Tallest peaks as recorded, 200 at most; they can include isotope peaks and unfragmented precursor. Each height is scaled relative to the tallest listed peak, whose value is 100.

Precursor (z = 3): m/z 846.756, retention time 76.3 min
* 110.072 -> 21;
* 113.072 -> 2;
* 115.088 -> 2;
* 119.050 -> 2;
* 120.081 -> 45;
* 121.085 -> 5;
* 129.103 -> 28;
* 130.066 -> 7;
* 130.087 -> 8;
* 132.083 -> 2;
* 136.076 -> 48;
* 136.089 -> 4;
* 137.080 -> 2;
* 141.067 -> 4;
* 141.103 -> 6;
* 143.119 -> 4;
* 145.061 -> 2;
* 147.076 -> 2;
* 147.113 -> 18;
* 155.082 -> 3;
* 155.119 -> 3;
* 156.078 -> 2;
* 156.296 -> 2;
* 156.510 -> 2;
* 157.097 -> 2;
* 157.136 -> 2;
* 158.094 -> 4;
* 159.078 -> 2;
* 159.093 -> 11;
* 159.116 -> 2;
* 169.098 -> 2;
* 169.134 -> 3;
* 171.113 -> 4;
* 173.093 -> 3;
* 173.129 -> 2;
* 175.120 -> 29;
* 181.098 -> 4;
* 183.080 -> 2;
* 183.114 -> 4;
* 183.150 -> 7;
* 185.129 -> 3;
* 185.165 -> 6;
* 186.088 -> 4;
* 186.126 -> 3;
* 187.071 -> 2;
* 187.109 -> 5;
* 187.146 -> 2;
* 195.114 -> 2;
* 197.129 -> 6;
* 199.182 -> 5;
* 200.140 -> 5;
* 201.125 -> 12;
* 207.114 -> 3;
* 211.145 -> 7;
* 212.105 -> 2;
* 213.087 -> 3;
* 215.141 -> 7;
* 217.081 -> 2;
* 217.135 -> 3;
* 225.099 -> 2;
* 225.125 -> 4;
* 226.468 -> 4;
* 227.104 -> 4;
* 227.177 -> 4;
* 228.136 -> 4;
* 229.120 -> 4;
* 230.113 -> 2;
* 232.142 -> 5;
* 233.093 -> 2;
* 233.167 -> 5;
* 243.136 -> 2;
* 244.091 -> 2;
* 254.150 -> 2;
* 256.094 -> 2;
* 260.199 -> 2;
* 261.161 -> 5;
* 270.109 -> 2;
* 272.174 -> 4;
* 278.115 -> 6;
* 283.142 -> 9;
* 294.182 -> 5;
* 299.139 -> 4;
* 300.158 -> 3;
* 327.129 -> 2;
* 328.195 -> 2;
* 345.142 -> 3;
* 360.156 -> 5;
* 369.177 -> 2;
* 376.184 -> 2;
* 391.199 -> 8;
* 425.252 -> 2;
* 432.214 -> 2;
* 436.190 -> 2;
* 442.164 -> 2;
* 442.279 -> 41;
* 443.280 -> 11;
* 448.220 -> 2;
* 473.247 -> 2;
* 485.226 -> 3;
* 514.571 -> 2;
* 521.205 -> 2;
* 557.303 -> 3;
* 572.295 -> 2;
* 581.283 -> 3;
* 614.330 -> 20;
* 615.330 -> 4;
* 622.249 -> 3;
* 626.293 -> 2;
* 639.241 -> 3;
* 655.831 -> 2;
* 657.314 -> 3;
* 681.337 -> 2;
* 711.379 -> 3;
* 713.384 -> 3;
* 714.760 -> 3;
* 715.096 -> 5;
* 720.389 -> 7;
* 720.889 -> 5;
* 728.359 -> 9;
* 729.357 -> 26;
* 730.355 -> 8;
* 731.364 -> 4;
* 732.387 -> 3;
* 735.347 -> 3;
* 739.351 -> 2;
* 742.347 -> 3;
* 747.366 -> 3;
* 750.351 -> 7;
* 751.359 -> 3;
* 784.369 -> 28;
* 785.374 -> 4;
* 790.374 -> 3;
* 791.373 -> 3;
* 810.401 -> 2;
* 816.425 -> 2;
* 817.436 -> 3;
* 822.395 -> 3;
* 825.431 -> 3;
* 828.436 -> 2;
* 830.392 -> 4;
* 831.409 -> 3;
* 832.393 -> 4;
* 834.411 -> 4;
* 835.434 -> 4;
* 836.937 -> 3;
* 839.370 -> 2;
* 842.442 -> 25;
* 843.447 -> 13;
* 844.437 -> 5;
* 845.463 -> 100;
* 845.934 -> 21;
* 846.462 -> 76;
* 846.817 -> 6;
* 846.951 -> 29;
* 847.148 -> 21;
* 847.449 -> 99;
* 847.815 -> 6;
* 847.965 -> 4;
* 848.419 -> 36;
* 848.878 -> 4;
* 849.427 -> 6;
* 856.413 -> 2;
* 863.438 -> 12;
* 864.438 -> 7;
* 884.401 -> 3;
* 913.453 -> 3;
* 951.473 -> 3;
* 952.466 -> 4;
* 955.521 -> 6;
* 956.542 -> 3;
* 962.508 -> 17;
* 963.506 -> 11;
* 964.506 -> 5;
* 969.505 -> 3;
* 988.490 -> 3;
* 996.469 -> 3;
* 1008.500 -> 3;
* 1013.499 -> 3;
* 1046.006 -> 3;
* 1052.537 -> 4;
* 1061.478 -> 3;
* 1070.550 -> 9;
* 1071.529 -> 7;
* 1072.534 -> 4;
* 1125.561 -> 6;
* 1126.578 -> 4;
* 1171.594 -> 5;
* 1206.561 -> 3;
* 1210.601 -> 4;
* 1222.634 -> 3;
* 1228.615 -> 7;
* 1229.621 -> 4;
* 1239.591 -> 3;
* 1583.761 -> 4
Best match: KFDPDFIVYNAGTDILDGDPLGR, probability 0.99
Elemental formula: C115H172N28O37
Intensity explained: 37%
Backbone bonds with an ion: 17 of 22
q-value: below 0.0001
Precursor neutral mass: 2537.246 Da
Peak labels: 120.08 F immonium, 121.09 F immonium M+1, 136.08 Y immonium, 137.08 Y immonium M+1, 141.07 internal GT-H2O, 143.12 internal LG-CO, 158.09 y1-NH3, 159.08 internal GT, 171.11 internal LG, 175.12 y1, 183.15 internal PL-CO, 186.09 internal NA, 199.18 internal IL-CO, 201.13 internal DI-CO, 211.15 internal PL, 212.11 internal AGT-H2O, 213.09 internal DP, 217.08 internal TD, 227.18 internal IL, 229.12 internal DI, 230.11 internal AGT, 232.14 y2, 233.17 internal FI-CO, 261.16 internal FI, 270.11 internal GDP, 278.12 internal YN, 328.20 y3-NH3, 345.14 internal AGTD, 360.16 internal FDP, 391.20 b3, 425.25 y4-NH3, 432.21 b7++, 442.28 y4, 443.28 y4 M+1, 448.22 internal VYNA, 473.25 b8-NH3++, 557.30 y5, 614.33 y6, 615.33 y6 M+1, 655.83 b11++, 729.36 y7, 730.36 y7 M+1, 731.36 y7 M+2, 750.35 b6, 751.36 b6 M+1, 835.43 a7, 842.44 y8, 843.45 y8 M+1, 863.44 b7, 864.44 b7 M+1, 955.52 y9, 962.51 b8, 963.51 b8 M+1, 964.51 b8 M+2, 1052.54 y10-H2O, 1070.55 y10, 1125.56 b9, 1171.59 y11, 1210.60 y12-H2O, 1228.62 y12, 1229.62 y12 M+1, 1239.59 b10, 1583.76 b14

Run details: Protease for the digest: trypsin. Fragmentation was done with HCD.